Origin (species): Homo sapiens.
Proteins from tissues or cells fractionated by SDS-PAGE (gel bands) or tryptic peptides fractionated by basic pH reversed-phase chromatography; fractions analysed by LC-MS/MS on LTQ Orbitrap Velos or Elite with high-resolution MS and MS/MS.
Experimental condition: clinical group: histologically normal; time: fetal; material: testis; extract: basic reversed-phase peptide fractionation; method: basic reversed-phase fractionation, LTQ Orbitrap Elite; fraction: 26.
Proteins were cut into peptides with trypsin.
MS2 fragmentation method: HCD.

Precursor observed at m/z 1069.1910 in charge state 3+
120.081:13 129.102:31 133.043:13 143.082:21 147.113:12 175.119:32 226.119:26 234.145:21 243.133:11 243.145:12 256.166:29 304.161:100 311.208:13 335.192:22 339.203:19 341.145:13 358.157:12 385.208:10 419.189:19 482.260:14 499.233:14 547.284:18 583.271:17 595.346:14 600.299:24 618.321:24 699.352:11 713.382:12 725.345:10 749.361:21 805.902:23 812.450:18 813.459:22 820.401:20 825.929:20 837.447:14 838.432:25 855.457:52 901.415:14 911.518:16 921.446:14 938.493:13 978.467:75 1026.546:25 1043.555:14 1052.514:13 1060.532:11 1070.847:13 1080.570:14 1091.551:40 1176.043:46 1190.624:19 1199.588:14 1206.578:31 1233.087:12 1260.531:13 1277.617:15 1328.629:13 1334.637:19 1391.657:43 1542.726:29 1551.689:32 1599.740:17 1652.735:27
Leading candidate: (+43.01)-VLEDNKLPGAIC(+57.02)SLTC(+57.02)GGADIGTAMAKDER
How sure: 90%
Formula: C131H221N39O48S3; Calculated mass: 3204.5213 Da; Backbone bonds with an ion: 21 of 29; From protein: Alpha-aminoadipic semialdehyde dehydrogenase (ALDH7A1, P49419); Protein positions: 237-266; Organism: Homo sapiens; Precursor neutral mass: 3204.551 Da
Peak labels: imm. C(cam) 133.043, b1+ 143.082, y1+ 175.119, internal PGA 226.119, internal LE 243.133, internal NK 243.145, b2+ 256.166, y2+ 304.161, internal LPGA 339.203, b3+ 385.208, y3+ 419.189, internal PGAIC(+57.02) 499.233, y4+ 547.284, y5+ 618.321, b6-NH3+ 725.345, y6+ 749.361, y7+ 820.401, b7-H2O+ 837.447, b7-NH3+ 838.432, b7+ 855.457, y8+ 921.446, y9+ 978.467, b10+ 1080.570, y10+ 1091.551, y23++ 1176.043, y11+ 1206.578, y12+ 1277.617, y13+ 1334.637, y14+ 1391.657, y15+ 1551.689, y16+ 1652.735